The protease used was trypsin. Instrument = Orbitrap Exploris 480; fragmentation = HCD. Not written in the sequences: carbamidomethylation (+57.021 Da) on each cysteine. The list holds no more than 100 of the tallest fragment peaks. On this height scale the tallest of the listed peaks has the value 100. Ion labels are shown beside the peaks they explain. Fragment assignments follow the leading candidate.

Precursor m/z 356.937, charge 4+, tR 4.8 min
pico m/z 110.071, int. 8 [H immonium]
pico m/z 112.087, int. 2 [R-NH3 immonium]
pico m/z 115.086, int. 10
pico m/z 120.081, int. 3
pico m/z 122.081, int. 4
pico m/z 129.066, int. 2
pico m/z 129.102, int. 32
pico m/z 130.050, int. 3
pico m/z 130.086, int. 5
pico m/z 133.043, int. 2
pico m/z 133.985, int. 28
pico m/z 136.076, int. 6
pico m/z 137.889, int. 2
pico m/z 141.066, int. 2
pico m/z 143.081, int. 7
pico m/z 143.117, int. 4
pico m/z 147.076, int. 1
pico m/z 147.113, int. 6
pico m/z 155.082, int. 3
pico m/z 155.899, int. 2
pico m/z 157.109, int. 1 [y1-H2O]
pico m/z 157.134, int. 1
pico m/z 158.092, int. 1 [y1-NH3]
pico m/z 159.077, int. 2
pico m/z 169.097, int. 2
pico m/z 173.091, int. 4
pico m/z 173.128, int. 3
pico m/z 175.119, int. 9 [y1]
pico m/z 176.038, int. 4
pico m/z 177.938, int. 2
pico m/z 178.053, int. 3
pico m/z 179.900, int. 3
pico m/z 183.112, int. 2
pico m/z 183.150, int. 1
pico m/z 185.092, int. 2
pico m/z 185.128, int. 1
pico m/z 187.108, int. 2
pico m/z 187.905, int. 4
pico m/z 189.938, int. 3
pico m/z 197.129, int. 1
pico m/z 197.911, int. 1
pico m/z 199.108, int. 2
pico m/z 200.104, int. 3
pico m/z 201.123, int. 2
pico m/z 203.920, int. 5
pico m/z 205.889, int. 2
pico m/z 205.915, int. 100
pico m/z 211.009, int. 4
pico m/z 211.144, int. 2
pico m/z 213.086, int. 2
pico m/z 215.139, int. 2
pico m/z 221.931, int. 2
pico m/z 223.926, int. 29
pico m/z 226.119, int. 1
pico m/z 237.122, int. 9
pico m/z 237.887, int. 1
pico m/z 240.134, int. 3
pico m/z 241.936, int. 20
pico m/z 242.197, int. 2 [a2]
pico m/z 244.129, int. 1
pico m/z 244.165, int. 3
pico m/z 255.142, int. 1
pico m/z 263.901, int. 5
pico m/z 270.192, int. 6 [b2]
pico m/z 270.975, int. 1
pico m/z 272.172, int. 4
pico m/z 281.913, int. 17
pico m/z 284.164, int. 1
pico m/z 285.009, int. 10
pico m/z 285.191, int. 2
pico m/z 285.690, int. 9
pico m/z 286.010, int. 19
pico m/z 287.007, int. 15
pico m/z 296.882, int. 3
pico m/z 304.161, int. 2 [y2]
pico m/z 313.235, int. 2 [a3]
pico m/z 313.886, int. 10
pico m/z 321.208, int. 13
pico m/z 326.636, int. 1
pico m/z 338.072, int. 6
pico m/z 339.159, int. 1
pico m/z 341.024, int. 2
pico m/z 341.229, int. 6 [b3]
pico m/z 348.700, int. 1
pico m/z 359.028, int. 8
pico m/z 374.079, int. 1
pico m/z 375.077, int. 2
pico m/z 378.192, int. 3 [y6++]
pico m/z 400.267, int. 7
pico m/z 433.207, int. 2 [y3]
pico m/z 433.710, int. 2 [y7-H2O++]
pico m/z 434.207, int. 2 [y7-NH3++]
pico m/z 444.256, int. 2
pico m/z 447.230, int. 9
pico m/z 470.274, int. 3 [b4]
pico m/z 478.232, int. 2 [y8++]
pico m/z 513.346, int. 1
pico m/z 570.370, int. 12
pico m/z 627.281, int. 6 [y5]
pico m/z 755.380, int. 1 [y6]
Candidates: {"RIAEAEKGHEER": 0.90}
Modified residues: none
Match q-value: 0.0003
Neutral mass: 1423.719 Da
Order taken from the database: R1-I2, A5-E6, G8-H9